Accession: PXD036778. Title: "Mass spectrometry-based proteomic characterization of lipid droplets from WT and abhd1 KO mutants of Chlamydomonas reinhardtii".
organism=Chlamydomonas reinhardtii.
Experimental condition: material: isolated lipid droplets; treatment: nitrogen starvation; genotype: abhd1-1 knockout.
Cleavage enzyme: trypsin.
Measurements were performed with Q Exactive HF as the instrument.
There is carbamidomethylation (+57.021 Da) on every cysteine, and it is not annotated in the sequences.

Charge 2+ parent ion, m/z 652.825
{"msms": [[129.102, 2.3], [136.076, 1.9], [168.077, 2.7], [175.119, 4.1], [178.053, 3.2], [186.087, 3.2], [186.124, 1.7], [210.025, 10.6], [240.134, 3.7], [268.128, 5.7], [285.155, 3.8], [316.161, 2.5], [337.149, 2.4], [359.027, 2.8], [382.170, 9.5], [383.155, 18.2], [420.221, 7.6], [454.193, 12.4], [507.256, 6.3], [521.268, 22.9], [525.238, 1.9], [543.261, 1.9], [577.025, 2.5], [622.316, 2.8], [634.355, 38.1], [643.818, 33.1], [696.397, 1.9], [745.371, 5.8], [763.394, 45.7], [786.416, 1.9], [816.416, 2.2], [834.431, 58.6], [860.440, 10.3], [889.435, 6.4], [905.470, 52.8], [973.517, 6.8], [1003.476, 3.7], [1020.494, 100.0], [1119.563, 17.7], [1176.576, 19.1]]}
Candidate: QGVDAAELTSTGR
Estimated confidence: 0.99
Modifications: none
Calculated mass: 1303.6368 Da
Share of listed intensity explained: 86%
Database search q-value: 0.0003
Stretches of unproven order: S10-G12
Ion assignments: b(2)-18 (168.077), y(1) (175.119), b(2) (186.087), b(3)-17 (268.128), b(3) (285.155), y(3)-17 (316.161), b(4)-18 (382.170), b(4)-17 (383.155), y(4) (420.221), b(5)-17 (454.193), y(5) (521.268), y(6) (634.355), precursor-18^2 (643.818), y(7) (763.394), y(8)-18 (816.416), y(8) (834.431), y(9) (905.470), y(10)-17 (1003.476), y(10) (1020.494), y(11) (1119.563), y(12) (1176.576)